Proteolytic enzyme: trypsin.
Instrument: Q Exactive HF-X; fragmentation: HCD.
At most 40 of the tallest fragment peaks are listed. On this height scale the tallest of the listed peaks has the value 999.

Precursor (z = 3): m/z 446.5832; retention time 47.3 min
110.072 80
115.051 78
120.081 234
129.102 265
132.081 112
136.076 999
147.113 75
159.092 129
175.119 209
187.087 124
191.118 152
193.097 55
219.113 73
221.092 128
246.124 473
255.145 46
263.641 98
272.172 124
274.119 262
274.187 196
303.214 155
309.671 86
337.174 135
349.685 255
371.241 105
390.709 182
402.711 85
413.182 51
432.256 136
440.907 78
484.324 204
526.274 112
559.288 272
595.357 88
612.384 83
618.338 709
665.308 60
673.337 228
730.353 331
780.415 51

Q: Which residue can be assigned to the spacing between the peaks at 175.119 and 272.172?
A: The spacing of 97.053 matches proline (P), whose residue mass is 97.053.

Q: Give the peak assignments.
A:
* 175.119 = y1 +R
* 272.172 = y2 +P
* 371.241 = y3 +V
* 484.324 = y4 +I
* 612.384 = y5 +Q
* 255.145 = y2-NH3
* 595.357 = y5-NH3
* 440.907 = p-NH3 3+
* 136.076 = imm. Y

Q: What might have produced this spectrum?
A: RKDYYQIVPR (99%)

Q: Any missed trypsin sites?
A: Yes, 2: after R1 and K2.

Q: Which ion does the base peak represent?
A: The ion imm. Y accounts for m/z 136.076: the immonium ion of tyrosine.

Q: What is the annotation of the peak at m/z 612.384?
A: It is y5 at m/z 612.384: the last 5 residues (QIVPR), charge 1+.

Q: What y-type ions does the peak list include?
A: y1, y2, y3, y4 and y5.